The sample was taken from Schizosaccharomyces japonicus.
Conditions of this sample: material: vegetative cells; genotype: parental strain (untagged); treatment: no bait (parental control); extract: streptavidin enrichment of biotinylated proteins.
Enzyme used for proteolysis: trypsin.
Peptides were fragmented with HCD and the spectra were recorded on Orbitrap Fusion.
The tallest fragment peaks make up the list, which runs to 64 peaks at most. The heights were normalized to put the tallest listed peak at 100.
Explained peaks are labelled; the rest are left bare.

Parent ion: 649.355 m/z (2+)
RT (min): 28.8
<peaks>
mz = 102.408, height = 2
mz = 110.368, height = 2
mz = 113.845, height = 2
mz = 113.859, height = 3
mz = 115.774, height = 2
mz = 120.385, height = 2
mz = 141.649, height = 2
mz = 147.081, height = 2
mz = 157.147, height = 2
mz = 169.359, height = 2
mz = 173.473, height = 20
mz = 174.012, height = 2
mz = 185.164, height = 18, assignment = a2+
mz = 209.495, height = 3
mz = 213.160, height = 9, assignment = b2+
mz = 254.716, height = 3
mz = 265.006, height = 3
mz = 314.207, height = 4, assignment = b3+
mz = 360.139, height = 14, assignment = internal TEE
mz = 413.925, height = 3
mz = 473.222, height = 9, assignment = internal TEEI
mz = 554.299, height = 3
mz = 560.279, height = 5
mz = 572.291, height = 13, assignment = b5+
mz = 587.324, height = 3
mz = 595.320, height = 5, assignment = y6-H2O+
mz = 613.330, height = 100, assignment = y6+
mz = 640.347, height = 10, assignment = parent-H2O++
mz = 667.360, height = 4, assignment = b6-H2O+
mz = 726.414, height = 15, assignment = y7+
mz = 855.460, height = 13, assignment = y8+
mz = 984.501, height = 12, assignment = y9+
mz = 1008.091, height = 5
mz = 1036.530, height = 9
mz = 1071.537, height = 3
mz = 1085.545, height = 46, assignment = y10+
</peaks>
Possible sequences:
#1 IVTEEIPGPQSK - 0.90
Modifications: none
Calculated monoisotopic mass: 1296.6925 Da
Bond coverage: 5 of 11
Precursor neutral mass: 1296.695 Da